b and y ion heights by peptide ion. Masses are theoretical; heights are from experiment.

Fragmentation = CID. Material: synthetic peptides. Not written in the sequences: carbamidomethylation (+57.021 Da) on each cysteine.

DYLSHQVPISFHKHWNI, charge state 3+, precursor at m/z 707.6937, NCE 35
246.14 4.9 = y2+
279.10 12.2 = b2+
372.67 2.4 = b6++
392.18 7.3 = b3+
417.72 7.3 = y6++
422.20 4.9 = b7++
432.22 7.3 = y3+
470.73 12.2 = b8++
479.21 4.9 = b4+
491.26 4.9 = y7++
527.27 4.9 = b9++
534.77 9.8 = y8++
569.28 19.5 = y4+
570.79 9.8 = b10++
591.31 9.8 = y9++
616.27 19.5 = b5+
639.84 41.5 = y10++
644.32 14.6 = b11++
689.37 100.0 = y11++
697.38 21.9 = y5+
712.85 2.4 = b12++
744.33 29.3 = b6+
753.40 14.6 = y12++
776.90 29.3 = b13++
821.93 46.3 = y13++
834.44 14.6 = y6+
843.40 41.5 = b7+
845.43 9.8 = b14++
865.45 61.0 = y14++
921.99 31.7 = y15++
938.47 65.9 = b15++
940.45 7.3 = b8+
981.51 4.9 = y7+
995.49 21.9 = b16++
1053.54 7.3 = b9+
1068.54 9.8 = y8+
1278.67 4.9 = y10+
1287.64 4.9 = b11+

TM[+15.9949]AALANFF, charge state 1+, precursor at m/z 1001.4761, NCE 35
320.13 1.0 = b3+
391.16 3.0 = b4+
427.20 1.0 = y3+
498.23 2.0 = y4+
504.25 13.0 = b5+
575.29 17.0 = b6+
611.32 10.0 = y5+
682.36 6.0 = y6+
689.33 18.0 = b7+
753.39 14.0 = y7+
836.40 100.0 = b8+

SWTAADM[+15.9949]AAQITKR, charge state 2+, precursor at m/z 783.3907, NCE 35
274.12 13.8 = b2+
303.21 9.2 = y2+
375.17 9.2 = b3+
404.26 32.3 = y3+
446.20 1.5 = b4+
467.76 13.8 = y8++
517.24 38.5 = b5+
525.27 12.3 = y9++
560.79 12.3 = y10++
596.31 41.5 = y11++
632.27 32.3 = b6+
645.40 58.4 = y5+
646.84 100.0 = y12++
696.33 6.2 = b13++
716.44 52.3 = y6+
739.87 21.5 = y13++
787.48 10.8 = y7+
850.34 9.2 = b8+
921.38 7.7 = b9+
934.51 66.2 = y8+
1049.44 76.9 = b10+
1120.58 41.5 = y10+
1162.52 13.8 = b11+
1191.61 23.1 = y11+
1263.57 7.7 = b12+
1292.66 12.3 = y12+
1391.66 15.4 = b13+

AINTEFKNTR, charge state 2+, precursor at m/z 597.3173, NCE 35
175.12 3.0 = y1+
185.13 4.0 = b2+
276.17 5.0 = y2+
299.17 4.0 = b3+
333.19 1.0 = y5++
390.21 21.0 = y3+
397.71 3.0 = y6++
400.22 5.0 = b4+
448.24 8.0 = y7++
505.26 100.0 = y8++
510.26 1.0 = b9++
518.30 19.0 = y4+
529.26 4.0 = b5+
561.80 16.0 = y9++
665.37 53.0 = y5+
676.33 2.0 = b6+
794.42 28.0 = y6+
895.46 22.0 = y7+
918.47 1.0 = b8+
1009.51 25.0 = y8+
1019.52 2.0 = b9+

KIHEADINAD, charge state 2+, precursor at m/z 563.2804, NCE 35
404.22 11.6 = b7++
432.21 14.0 = y4+
496.76 100.0 = b9++
499.23 1.2 = y9++
508.29 22.1 = b4+
547.24 4.7 = y5+
579.32 30.2 = b5+
618.27 10.5 = y6+
694.35 51.2 = b6+
747.32 19.8 = y7+
807.44 67.4 = b7+
884.37 17.4 = y8+
921.48 44.2 = b8+
992.52 4.7 = b9+
997.46 3.5 = y9+

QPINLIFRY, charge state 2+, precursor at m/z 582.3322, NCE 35
182.08 8.4 = y1+
338.18 31.6 = y2+
339.20 5.3 = b3+
469.78 9.5 = y7++
485.25 100.0 = y3+
491.80 18.9 = b8++
518.30 2.1 = y8++
598.33 83.2 = y4+
711.42 15.8 = y5+
825.46 20.0 = y6+
826.48 7.4 = b7+
938.55 4.2 = y7+
982.58 3.2 = b8+

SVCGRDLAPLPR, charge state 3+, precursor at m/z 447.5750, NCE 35
187.11 9.0 = b2+
241.66 42.0 = y4++
272.17 9.0 = y2+
277.18 5.0 = y5++
347.14 4.0 = b3+
385.26 17.0 = y3+
391.23 1.0 = y7++
394.69 6.0 = b7++
430.21 70.0 = b8++
478.73 1.0 = b9++
482.31 100.0 = y4+
497.79 13.0 = y9++
535.28 1.0 = b10++
553.35 8.0 = y5+
560.26 2.0 = b5+
577.81 60.0 = y10++
627.34 1.0 = y11++
788.37 3.0 = b7+
859.41 17.0 = b8+

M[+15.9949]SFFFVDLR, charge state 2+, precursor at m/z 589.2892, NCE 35
175.12 2.6 = y1+
235.07 26.3 = b2+
288.20 54.0 = y2+
382.14 48.7 = b3+
403.23 31.6 = y3+
472.26 2.6 = y7++
502.30 32.9 = y4+
529.21 22.4 = b4+
649.37 60.5 = y5+
676.28 10.5 = b5+
775.35 14.5 = b6+
796.44 100.0 = y6+
890.38 36.8 = b7+
943.50 46.0 = y7+
1003.46 2.6 = b8+
1030.54 3.9 = y8+

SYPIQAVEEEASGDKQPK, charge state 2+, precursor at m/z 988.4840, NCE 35
372.22 2.6 = y3+
461.24 1.3 = b4+
500.32 16.7 = y4+
544.76 2.6 = y10++
589.30 2.6 = b5+
615.35 2.6 = y5+
660.34 3.8 = b6+
672.37 9.0 = y6+
694.34 2.6 = y13++
758.37 7.7 = y14++
759.40 14.1 = b7+
802.88 2.6 = b15++
814.91 5.1 = y15++
830.44 15.4 = y8+
863.44 100.0 = y16++
866.90 11.5 = b16++
888.45 9.0 = b8+
915.43 6.4 = b17++
944.97 25.6 = y17++
959.48 17.9 = y9+
1017.49 2.6 = b9+
1088.52 16.7 = y10+
1146.53 3.8 = b10+
1217.56 29.5 = y11+
1316.63 19.2 = y12+
1387.67 23.1 = y13+
1476.65 11.5 = b14+
1515.73 10.3 = y14+
1604.74 6.4 = b15+
1628.81 1.3 = y15+
1725.87 1.3 = y16+
1732.80 15.4 = b16+

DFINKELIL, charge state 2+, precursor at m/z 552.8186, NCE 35
245.19 9.0 = y2+
263.10 7.0 = b2+
376.19 5.0 = b3+
421.77 3.0 = y7++
430.73 7.0 = b7++
487.31 100.0 = y4+
490.23 4.0 = b4+
495.31 4.0 = y8++
615.41 2.0 = y5+
618.32 3.0 = b5+
729.45 11.0 = y6+
747.37 3.0 = b6+
842.53 10.0 = y7+
860.45 28.0 = b7+
973.54 28.0 = b8+

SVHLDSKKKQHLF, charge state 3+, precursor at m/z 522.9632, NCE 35
166.09 8.2 = y1+
187.11 2.0 = b2+
279.17 6.1 = y2+
324.17 8.2 = b3+
400.74 8.2 = y6++
416.23 2.0 = y3+
437.25 6.1 = b4+
448.25 6.1 = b8++
464.79 10.2 = y7++
508.31 83.7 = y8++
512.30 14.3 = b9++
544.29 2.0 = y4+
552.28 30.6 = b5+
565.82 10.2 = y9++
622.36 44.9 = y10++
639.31 4.1 = b6+
644.86 22.4 = b11++
672.38 8.2 = y5+
690.89 100.0 = y11++
701.40 22.4 = b12++
767.40 2.0 = b7+
800.48 4.1 = y6+